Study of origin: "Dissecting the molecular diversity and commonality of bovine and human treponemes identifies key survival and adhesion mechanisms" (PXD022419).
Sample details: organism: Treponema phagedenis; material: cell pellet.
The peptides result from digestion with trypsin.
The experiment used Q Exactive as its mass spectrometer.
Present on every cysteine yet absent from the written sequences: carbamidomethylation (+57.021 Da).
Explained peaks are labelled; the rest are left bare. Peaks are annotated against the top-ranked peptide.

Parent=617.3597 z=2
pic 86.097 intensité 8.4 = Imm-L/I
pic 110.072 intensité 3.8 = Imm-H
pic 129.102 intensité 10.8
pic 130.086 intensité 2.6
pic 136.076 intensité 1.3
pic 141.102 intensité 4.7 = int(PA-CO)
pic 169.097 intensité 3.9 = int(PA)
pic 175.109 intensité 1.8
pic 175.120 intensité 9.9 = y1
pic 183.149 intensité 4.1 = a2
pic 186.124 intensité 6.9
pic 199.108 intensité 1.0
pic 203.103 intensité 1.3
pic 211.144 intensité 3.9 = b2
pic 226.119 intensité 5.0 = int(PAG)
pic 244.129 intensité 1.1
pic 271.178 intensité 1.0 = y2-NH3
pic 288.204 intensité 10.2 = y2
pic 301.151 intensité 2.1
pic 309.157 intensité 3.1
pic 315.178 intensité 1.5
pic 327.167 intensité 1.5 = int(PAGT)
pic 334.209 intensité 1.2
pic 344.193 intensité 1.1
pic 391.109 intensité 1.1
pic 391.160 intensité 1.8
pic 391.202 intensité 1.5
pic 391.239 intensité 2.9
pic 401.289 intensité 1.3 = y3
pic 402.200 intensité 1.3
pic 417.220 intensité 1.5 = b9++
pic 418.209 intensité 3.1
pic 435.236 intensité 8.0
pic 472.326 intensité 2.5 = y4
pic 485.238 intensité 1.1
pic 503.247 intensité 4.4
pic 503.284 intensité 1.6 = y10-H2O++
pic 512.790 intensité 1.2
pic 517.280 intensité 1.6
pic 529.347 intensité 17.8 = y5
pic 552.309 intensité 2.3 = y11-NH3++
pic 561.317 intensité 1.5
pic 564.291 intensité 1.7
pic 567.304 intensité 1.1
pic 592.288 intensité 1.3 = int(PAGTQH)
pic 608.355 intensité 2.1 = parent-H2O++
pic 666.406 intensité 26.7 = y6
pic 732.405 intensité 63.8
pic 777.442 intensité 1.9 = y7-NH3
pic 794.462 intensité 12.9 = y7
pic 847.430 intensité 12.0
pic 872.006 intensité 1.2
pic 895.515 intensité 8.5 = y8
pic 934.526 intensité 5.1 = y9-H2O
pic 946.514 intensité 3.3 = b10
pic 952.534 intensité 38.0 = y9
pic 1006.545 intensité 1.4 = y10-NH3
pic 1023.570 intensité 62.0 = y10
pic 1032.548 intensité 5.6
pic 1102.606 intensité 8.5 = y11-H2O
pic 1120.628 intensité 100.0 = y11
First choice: IPAGTQHGALIR
Confidence: 99%
Mods: none
Cleavages seen: 11 of 11
From protein: Chaperone protein DnaJ (dnaJ, A0A0B7GUY6)
Location: 307-318
Neutral mass: 1232.705 Da
Looks chimeric with: TTGKDPSIPYR (2+, m/z 617.83): 203.103 (b2), 435.236 (y3), 503.247 (b5), 732.405 (y6), 847.430 (y7), 1032.548 (y9)